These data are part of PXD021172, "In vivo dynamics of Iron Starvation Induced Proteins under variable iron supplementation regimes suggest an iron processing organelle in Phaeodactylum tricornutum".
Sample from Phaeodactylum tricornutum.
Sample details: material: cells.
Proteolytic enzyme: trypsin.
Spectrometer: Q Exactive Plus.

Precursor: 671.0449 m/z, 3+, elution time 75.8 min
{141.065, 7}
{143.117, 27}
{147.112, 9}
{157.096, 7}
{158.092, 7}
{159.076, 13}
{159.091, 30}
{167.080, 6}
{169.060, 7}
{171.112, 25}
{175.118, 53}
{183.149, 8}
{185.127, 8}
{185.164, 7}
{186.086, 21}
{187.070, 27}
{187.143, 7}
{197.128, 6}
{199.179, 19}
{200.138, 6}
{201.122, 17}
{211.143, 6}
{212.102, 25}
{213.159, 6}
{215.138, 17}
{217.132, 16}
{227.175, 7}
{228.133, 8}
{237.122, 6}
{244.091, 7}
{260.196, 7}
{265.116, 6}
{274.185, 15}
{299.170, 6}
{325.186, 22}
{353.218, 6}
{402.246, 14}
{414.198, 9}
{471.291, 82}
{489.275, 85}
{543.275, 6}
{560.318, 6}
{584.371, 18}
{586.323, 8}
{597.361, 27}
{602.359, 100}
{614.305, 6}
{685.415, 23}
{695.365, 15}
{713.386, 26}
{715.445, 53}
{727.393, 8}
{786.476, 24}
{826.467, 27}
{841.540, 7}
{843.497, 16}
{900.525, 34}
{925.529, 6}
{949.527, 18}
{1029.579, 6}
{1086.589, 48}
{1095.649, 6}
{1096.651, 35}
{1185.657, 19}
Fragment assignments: 143.117 (a2+), 157.096 (int. VG), 158.092 (y1-NH3+), 159.076 (int. GE-CO), 169.060 (int. GE-H2O), 171.112 (b2+), 175.118 (y1+), 185.164 (int. IV-CO), 186.086 (int. GQ), 187.070 (int. GE), 199.179 (int. LI-CO), 200.138 (a3+), 201.122 (int. SL), 213.159 (int. IV), 227.175 (int. LI), 228.133 (b3+), 244.091 (int. GEG), 274.185 (y2+), 299.170 (int. GQI), 402.246 (y3+), 489.275 (y4+), 602.359 (y5+), 695.365 (b8-H2O+), 713.386 (b8+), 715.445 (y6+), 826.467 (b9+), 843.497 (y7+), 900.525 (y8+), 925.529 (b10+), 1029.579 (y9+), 1086.589 (y10+), 1185.657 (y11+)
Putative peptide: VAGGLDSLIVGEGQILSQVR (99%)
Monoisotopic mass: 2010.1110 Da
Precursor mass error: +1.0 ppm
Intensity explained: 61%
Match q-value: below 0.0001
Protein: Glutamyl-tRNA reductase (PTTT1_LOCUS26430, A0A8J9T4S7)
Measured neutral mass: 2010.113 Da
Order not shown by the fragments: V1-A2, G4-L8